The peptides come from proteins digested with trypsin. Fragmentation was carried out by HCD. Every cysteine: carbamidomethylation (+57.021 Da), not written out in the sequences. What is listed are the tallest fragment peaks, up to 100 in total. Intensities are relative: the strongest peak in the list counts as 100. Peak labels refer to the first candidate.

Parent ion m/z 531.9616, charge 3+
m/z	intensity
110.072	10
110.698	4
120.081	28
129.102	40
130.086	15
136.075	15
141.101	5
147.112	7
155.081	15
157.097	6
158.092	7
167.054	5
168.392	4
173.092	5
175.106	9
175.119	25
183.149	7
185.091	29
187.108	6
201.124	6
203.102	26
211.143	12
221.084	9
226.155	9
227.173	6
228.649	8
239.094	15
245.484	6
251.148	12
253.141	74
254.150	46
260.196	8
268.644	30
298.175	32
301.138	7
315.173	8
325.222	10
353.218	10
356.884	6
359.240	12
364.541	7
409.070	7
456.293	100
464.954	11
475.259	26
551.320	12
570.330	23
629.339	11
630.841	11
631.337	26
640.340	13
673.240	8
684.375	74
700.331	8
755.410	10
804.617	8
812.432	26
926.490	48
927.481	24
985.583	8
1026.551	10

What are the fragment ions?
y1 at 175.12, y3 at 359.24, y4 at 456.29, y4++ at 228.65, y5 at 570.33, y6 at 684.38, y7 at 755.41, y8 at 812.43, y9 at 926.49, b2 at 203.10, y1-NH3 at 158.09, y13-NH3++ at 631.34, b2-H2O at 185.09, b3-H2O at 298.18, b6-H2O at 551.32, a2 at 175.11, int GV-CO at 129.10, int PG at 155.08, int GV at 157.10, int LP-CO at 183.15, int LP at 211.14, int PGV at 254.15, int PGVV at 353.22

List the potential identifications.
TTLPGVVNGANNPAIR [secure, 99%]

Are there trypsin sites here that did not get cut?
No missed sites.

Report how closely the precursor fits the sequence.
The error is -0.3 ppm relative to the theoretical m/z of 531.9618.